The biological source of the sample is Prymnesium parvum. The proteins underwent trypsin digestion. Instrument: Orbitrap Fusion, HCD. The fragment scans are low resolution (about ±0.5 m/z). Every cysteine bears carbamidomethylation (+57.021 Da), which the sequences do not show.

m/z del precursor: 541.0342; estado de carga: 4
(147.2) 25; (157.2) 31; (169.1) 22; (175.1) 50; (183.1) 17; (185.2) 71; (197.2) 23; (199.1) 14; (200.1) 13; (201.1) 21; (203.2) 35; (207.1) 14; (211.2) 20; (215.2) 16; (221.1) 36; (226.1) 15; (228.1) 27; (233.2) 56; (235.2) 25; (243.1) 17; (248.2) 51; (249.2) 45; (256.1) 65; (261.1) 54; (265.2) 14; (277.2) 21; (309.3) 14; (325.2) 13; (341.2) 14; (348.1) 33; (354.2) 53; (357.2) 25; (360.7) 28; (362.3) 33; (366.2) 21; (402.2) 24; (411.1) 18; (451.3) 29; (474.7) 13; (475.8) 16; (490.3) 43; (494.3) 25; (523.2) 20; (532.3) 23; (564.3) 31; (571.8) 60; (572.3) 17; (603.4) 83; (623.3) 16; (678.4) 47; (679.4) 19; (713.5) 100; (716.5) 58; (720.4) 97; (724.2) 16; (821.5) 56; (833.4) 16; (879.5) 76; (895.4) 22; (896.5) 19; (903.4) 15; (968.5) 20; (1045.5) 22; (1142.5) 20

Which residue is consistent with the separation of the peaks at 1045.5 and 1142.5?
Observed difference: 97.0. Matching residue: proline (P). Residue mass: 97.1.

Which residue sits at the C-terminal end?
Lysine, symbol K.

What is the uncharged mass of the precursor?
Mass (neutral) 2160.108 Da, computed as (m/z − 1.00728) × 4.

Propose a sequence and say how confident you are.
KGPAPLNLEVPPHSFVDDTK (confidence 0.99)

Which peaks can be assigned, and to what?
147.2 is y1; 169.1 is b2-NH3; 226.1 is b5²⁺; 248.2 is y2; 265.2 is b3-H2O; 354.2 is b4; 451.3 is b5; 564.3 is b6; 571.8 is y10²⁺; 603.4 is y16³⁺; 678.4 is b7; 679.4 is b7+i; 833.4 is b16-H2O²⁺; 903.4 is b9-NH3; 1045.5 is y9; 1142.5 is y10

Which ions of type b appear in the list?
b4, b5, b6 and b7.

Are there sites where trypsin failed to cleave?
1: after K1.

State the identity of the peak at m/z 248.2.
The m/z 248.2 peak is y2, meaning the last 2 residues (TK), charge 1+.